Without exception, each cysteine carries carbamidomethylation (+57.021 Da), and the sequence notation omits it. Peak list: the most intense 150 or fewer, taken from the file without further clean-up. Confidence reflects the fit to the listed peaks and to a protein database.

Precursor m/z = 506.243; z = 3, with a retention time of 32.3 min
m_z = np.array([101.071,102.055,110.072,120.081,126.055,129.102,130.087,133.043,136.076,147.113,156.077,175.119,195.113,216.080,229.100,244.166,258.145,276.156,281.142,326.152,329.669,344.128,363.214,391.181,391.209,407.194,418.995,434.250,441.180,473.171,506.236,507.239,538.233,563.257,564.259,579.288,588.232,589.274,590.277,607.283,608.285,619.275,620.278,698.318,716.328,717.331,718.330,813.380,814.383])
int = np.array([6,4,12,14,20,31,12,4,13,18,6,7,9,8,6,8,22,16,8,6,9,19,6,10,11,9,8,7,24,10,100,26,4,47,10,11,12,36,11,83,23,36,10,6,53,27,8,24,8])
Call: RSFDTPPPPMDEK
Reliability: near certain, 99%
PTMs: none
Theoretical neutral mass: 1515.7028 Da
Share of listed intensity explained: 65%
Protein's organism: Mus musculus
Precursor neutral mass: 1515.707 Da
Assignments:
mz,ion
102.055,E immonium
120.081,F immonium
129.102,y1-18
130.087,y1-17
147.113,y1
195.113,int PP
229.100,int PM
258.145,y2-18
276.156,y2
326.152,int PPM
344.128,int PMD
363.214,a3
391.181,y3
391.209,b3
407.194,y7^2
441.180,int PPMD
473.171,int PMDE
538.233,int PPPMD
579.288,a5
589.274,b5-18
590.277,b5-18 M+1
607.283,b5
608.285,b5 M+1
619.275,y5
620.278,y5 M+1
698.318,y6-18
716.328,y6
717.331,y6 M+1
718.330,y6 M+2
813.380,y7
814.383,y7 M+1

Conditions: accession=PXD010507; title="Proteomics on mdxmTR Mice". Sample species: Mus musculus. Protease: trypsin. The peptides were measured on Q Exactive.